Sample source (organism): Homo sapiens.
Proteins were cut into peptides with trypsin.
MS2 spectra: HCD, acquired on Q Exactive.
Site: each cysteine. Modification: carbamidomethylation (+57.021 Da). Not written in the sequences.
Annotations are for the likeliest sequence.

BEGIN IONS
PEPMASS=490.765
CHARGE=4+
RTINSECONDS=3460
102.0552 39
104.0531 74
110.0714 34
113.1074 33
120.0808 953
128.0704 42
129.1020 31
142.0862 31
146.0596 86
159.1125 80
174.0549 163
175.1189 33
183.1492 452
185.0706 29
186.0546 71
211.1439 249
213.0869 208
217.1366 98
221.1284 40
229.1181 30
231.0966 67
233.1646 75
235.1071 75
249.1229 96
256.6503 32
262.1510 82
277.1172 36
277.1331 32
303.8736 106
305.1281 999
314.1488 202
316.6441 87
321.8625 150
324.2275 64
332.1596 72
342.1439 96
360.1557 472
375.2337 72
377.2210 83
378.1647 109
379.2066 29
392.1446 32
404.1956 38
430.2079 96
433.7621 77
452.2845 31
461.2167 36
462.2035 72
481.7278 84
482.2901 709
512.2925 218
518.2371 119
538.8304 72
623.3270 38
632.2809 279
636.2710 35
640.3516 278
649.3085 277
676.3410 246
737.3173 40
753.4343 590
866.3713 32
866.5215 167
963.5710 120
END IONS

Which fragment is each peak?
102.0552 (imm(E)) | 104.0531 (imm(M)) | 110.0714 (imm(H)) | 120.0808 (imm(F)) | 175.1189 (y1) | 183.1492 (int. LP-CO) | 211.1439 (int. LP) | 213.0869 (int. ET-H2O) | 217.1366 (a2) | 221.1284 (int. TF-CO) | 229.1181 (int. LD) | 231.0966 (int. ET) | 249.1229 (int. TF) | 256.6503 (y4^2) | 262.1510 (y2) | 277.1172 (int. FE) | 321.8625 (y8^3) | 324.2275 (int. LPI) | 332.1596 (a3) | 342.1439 (b3-H2O) | 360.1557 (b3) | 375.2337 (y3) | 377.2210 (y6^2) | 378.1647 (int. FET) | 379.2066 (int. LQH) | 392.1446 (int. DFE) | 433.7621 (y7^2) | 452.2845 (int. PILQ) | 482.2901 (y8^2) | 512.2925 (y4) | 538.8304 (y9^2) | 623.3270 (y5-NH3) | 636.2710 (b5) | 640.3516 (y5) | 737.3173 (b6) | 753.4343 (y6) | 866.3713 (b7-H2O) | 866.5215 (y7) | 963.5710 (y8)

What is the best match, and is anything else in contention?
MLDFETFLPILQHISR (firm, 99%)

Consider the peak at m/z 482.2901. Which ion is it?
The signal at m/z 482.2901 corresponds to y8^2, namely the last 8 residues (PILQHISR), charge 2+.